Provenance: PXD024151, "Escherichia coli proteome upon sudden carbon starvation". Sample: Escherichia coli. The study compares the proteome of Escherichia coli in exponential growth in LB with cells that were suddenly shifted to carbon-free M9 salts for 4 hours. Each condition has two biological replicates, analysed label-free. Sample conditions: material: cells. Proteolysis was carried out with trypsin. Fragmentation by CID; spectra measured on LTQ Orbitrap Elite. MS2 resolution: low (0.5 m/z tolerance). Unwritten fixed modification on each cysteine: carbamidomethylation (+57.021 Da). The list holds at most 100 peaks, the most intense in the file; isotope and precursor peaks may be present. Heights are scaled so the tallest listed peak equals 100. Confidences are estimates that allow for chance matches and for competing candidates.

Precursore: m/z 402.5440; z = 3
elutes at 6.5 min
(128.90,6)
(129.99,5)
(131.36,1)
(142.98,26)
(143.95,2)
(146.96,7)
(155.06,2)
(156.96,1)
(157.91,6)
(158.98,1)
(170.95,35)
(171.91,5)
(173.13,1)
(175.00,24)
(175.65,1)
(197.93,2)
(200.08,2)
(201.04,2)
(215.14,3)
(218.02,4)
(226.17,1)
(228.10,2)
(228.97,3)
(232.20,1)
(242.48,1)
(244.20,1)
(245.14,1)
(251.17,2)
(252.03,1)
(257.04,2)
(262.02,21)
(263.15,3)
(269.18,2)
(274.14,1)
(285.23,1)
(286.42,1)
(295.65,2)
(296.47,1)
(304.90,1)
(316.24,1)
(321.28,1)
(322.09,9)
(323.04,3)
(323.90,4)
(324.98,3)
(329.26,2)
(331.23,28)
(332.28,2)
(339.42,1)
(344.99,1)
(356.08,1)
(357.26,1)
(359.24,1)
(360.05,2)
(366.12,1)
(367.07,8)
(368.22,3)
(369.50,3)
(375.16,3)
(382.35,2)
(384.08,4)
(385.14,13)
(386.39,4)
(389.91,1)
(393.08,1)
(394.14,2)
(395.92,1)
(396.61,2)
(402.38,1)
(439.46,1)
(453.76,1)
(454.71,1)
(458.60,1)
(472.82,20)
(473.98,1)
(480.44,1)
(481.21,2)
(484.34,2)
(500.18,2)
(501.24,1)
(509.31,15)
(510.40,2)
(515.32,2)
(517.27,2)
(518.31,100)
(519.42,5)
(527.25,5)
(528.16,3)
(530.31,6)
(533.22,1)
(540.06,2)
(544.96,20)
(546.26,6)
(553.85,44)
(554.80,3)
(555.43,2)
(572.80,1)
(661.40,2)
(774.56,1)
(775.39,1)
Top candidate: VAGTTDKRDDK, confident
Modified residues: none
Elemental formula: C48H84N16O20
Calculated mass: 1204.6048 Da
Mass error: +4.5 ppm
Matched intensity: 61%
Cleavages seen: 6 of 10
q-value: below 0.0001
Organism: Escherichia coli
Neutral mass: 1204.610 Da
Residues the ladder does not order: T4-D6, K7-D9
Peak labels: 142.98 (a2); 146.96 (y1); 170.95 (b2); 228.10 (b3); 262.02 (y2); 322.09 (y5-18^2+); 331.23 (y5^2+); 472.82 (b9^2+); 509.31 (y9-18^2+); 518.31 (y9^2+); 530.31 (b10^2+); 544.96 (b6 or y10-18^2+); 553.85 (y10^2+); 661.40 (y5)